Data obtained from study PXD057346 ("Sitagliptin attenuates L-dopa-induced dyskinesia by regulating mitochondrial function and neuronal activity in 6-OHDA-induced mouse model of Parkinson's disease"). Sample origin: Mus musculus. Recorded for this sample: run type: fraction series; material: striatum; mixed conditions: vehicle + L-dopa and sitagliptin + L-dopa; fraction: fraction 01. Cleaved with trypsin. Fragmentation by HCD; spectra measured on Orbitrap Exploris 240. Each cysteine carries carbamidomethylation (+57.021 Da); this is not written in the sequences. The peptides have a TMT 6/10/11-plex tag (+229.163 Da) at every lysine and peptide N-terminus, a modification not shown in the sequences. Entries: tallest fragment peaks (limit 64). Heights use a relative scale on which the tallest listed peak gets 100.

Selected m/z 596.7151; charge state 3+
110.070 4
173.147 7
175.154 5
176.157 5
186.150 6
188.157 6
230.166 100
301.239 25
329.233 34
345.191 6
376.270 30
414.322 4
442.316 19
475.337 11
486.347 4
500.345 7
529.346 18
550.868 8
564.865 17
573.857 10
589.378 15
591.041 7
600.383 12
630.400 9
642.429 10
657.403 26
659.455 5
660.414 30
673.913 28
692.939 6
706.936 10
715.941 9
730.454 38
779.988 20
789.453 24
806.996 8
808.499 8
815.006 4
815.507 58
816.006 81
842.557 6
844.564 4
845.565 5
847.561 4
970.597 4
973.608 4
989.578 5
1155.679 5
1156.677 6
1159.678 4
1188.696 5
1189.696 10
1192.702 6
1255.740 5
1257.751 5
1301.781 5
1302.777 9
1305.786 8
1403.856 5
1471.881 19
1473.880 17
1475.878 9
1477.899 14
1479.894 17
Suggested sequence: VISLKEANVK (very strong)
Modifications: only the fixed ones | Mass error: -14.2 ppm | Matched intensity: 53% | Bond coverage: 9 of 9 | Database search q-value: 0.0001 | Order taken from the database: none
Assigned peaks: 230.166 is intact tag | 730.454 is y_9(2+) | 329.233 is b_1 | 660.414 is y_4 | 376.270 is y_1 | 673.913 is y_8(2+) | 657.403 is b_8(2+) | 301.239 is a_1 | 789.453 is y_5 | 442.316 is b_2 | 529.346 is b_3 | 564.865 is b_6(2+) | 589.378 is y_3 | 600.383 is b_7(2+) | 475.337 is y_2 | 706.936 is b_9(2+) | 573.857 is y_6(2+) | 642.429 is b_4 | 630.400 is y_7(2+) | 500.345 is b_5(2+) | 591.041 is precursor-17(3+) | 414.322 is a_2